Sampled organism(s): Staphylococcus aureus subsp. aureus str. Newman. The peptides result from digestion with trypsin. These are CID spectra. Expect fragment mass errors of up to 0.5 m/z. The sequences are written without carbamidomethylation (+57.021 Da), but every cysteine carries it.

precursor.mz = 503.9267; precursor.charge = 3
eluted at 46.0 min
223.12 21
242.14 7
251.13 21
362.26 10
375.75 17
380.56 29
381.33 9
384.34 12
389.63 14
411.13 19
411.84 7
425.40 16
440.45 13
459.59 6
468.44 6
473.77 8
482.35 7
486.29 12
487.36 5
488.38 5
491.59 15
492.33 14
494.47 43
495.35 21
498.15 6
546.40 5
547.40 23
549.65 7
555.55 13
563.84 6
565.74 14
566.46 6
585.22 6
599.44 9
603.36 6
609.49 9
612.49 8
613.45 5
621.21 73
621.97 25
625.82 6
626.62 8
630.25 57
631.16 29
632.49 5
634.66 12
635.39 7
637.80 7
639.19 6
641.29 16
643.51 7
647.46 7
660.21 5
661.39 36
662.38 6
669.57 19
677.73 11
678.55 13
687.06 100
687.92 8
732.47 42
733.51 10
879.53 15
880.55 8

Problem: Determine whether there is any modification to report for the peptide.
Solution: Yes, it bears a heavy SILAC label on K5 and a heavy SILAC label on K13.

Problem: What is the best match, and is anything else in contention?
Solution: HIEDK[+8.0142]FANYAASK[+8.0142] (secure)

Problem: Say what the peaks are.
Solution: 242.14 is y2 +SK[+8.0142], 384.34 is y4 +AA, 547.40 is y5 +Y, 661.39 is y6 +N, 732.47 is y7 +A, 879.53 is y8 +F, 440.45 is y8++, 565.74 is y10++ +DK[+8.0142], 630.25 is y11++ +E, 687.06 is y12++ +I, 251.13 is b2 +HI, 425.40 is b7++, 482.35 is b8++ +N, 563.84 is b9++ +Y, 599.44 is b10++ +A, 678.55 is b12++ +AS, 362.26 is b3-H2O, 669.57 is b12-H2O++, 662.38 is y6 13C, 733.51 is y7 13C, 880.55 is y8 13C

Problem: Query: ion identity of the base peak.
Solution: Peak m/z 687.06 -> y12++: the last 12 residues (IEDKFANYAASK), charge 2+.

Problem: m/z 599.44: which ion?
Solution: Peak m/z 599.44 -> b10++: the first 10 residues (HIEDKFANYA), charge 2+.